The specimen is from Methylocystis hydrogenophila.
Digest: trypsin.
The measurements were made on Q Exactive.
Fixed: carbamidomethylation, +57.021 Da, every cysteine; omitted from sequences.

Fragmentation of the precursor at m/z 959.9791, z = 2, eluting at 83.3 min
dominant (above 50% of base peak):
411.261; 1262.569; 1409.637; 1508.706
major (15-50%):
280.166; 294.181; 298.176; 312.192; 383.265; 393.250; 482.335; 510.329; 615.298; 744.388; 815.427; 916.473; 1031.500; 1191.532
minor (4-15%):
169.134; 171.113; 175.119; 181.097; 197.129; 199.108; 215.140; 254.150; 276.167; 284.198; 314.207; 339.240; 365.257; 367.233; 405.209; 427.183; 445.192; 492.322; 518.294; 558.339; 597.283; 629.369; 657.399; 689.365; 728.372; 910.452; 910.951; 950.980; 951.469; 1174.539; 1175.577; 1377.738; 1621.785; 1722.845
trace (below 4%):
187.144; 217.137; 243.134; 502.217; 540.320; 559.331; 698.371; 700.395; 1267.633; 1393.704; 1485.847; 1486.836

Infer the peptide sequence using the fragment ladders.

Converting the precursor at m/z 959.9791 (2+) to neutral mass gives 1917.944 Da.

y ladder, starting at 19.018 for water plus a proton, read from the C-terminus:
y1 175.119: +156.101 = R
y2 276.167: +101.048 = T
y3 405.209: +129.042 = E
y4 518.294: +113.085 = L/I
y6 744.388: +226.094 = perhaps E + P (order unknown)
y7 815.427: +71.039 = A
y8 916.473: +101.046 = T
y9 1031.500: +115.027 = D
y10 1191.532: +160.032 = C(+57.02)
y11 1262.569: +71.037 = A
y12 1409.637: +147.068 = F
y13 1508.706: +99.069 = V
y14 1621.785: +113.079 = L/I
y15 1722.845: +101.060 = T
Gap from the last y ion to MH+: 196.11 = perhaps P + V (order unknown)

Start at 1.007 (a proton) and follow the b series from the N-terminus:
b2 197.129: +196.122 = perhaps P + V (order unknown)
b3 298.176: +101.047 = T
b4 411.261: +113.085 = L/I
b5 510.329: +99.068 = V
b6 657.399: +147.070 = F
b? 1175.577: +518.178 = a stretch of undetermined residues

From these steps alone: [196.122 Da]TLVFACDTA[226.094 Da]LETR. L = Leu or Ile.

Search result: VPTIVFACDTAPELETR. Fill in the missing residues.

Gap 196.122 -> VP (196.121)
Gap 226.094 -> PE (226.095)
Whole peptide: calculated 1917.951 Da, measured 1917.944.

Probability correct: 99%
Fragment annotation:
y1 175.119
y2 276.167
y3 405.209
y4 518.294
y6 744.388
y7 815.427
y8 916.473
y9 1031.500
y10 1191.532
y11 1262.569
y12 1409.637
y13 1508.706
y14 1621.785
y15 1722.845
y16^2 910.452
b2 197.129
b3 298.176
b4 411.261
b5 510.329
b6 657.399
b11 1175.577
b3-H2O 280.166
b4-H2O 393.250
b5-H2O 492.322
a2 169.134
a4 383.265
a5 482.335
parent-H2O^2 950.980
parent-NH3^2 951.469
int. PT-CO 171.113
int. PT-H2O 181.097
int. TI-CO 187.144
int. PT 199.108
int. TI 215.140
int. EL 243.134
int. PTI-H2O 294.181
int. PTI 312.192
int. TIV 314.207
int. PTIVFA 629.369
y16^2 iso1 910.951